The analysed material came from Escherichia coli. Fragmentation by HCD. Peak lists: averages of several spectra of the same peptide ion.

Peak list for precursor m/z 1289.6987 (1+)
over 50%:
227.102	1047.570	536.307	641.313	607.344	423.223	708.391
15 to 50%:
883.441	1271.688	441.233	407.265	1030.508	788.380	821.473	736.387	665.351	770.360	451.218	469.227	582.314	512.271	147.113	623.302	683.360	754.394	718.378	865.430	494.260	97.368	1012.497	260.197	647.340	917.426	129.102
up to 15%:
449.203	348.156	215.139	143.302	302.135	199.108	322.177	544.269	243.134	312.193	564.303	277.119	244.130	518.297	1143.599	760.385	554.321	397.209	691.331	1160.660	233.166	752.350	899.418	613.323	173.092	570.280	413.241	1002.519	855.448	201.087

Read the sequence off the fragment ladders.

A precursor at m/z 1289.6987 with charge 1+ means a neutral mass of 1288.691 Da.

y series read C-terminus first; origin at water plus a proton (19.018):
y1 147.113: +128.095 = K
y2 260.197: +113.084 = L/I
y3 407.265: +147.068 = F
y4 536.307: +129.042 = E
y5 607.344: +71.037 = A
y6 708.391: +101.047 = T
y7 821.473: +113.082 = L/I
y9 1047.570: +226.097 = a gap that fits E + P (order open)
y10 1160.660: +113.090 = L/I
The gap from the last y ion to the whole peptide (MH+) is 129.04, which corresponds to E

Beginning at a proton (1.007), read the b ions from the N-terminus:
b2 243.134: +242.127 = a gap that fits E + L/I, or K + N (order open)
b4 469.227: +226.093 = a gap that fits E + P (order open)
b5 582.314: +113.087 = L/I
b6 683.360: +101.046 = T
b7 754.394: +71.034 = A
b8 883.441: +129.047 = E
b9 1030.508: +147.067 = F
b10 1143.599: +113.091 = L/I
Remaining mass between the last b ion and MH+ - H2O: 128.09 = K

Sequence with mass gaps: EL[226.093 Da]LTAEFLK. L stands for leucine or isoleucine, which have the same mass.

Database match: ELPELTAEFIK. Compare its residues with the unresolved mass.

- PE: calculated 226.095, observed 226.093
Peptide mass: 1288.691 Da (calculated).

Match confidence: 99%
What each peak is: {"129.10": "y1-H2O", "147.11": "y1", "173.09": "internal TA", "199.11": "internal PE-CO", "201.09": "internal AE", "215.14": "a2", "227.10": "internal PE", "243.13": "b2", "260.20": "y2", "277.12": "internal EF", "302.14": "internal TAE", "312.19": "a3", "348.16": "internal AEF", "407.27": "y3", "441.23": "a4", "449.20": "internal TAEF", "469.23": "b4", "512.27": "internal PELTA", "518.30": "y4-H2O", "536.31": "y4", "554.32": "a5", "564.30": "b5-H2O", "582.31": "b5", "607.34": "y5", "641.31": "internal PELTAE", "665.35": "b6-H2O", "683.36": "b6", "708.39": "y6", "736.39": "b7-H2O", "754.39": "b7", "821.47": "y7", "855.45": "a8", "865.43": "b8-H2O", "883.44": "b8", "1002.52": "a9", "1012.50": "b9-H2O", "1030.51": "b9", "1047.57": "y9", "1143.60": "b10", "1160.66": "y10", "1271.69": "precursor-H2O"}